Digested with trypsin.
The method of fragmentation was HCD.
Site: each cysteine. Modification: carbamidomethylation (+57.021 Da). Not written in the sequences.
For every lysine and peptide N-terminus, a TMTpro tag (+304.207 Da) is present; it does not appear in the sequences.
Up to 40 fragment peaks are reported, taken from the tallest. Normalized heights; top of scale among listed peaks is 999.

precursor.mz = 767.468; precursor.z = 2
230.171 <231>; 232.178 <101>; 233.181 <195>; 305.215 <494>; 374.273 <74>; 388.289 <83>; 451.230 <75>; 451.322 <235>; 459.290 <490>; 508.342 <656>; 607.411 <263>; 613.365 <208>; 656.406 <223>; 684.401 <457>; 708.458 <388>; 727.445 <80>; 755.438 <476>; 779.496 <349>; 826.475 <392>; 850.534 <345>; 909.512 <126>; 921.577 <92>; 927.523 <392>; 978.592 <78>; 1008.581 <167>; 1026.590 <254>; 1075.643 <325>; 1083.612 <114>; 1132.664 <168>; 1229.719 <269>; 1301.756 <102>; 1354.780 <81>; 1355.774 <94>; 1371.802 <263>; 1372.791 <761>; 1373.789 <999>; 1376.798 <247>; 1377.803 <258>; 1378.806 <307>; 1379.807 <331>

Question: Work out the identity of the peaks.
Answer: 451.322 = y1, 508.342 = y2, 607.411 = y3, 708.458 = y4, 779.496 = y5, 850.534 = y6, 921.577 = y7, 978.592 = y8, 1075.643 = y9, 1132.664 = y10, 459.290 = b2, 613.365 = b4, 684.401 = b5, 755.438 = b6, 826.475 = b7, 927.523 = b8, 1026.590 = b9, 1083.612 = b10, 909.512 = b8-H2O, 1008.581 = b9-H2O, 374.273 = a1, 656.406 = a5, 727.445 = a6, 305.215 = cleaved tag

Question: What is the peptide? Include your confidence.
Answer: PGPGAAATVGK, 0.99

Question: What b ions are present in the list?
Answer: b2, b4, b5, b6, b7, b8, b9 and b10.

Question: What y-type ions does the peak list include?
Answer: y1, y2, y3, y4, y5, y6, y7, y8, y9 and y10.

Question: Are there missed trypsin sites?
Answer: Zero.

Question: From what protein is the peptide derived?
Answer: Uncharacterized protein KIAA1671 (KIAA1671, Q9BY89), residues 256 to 266.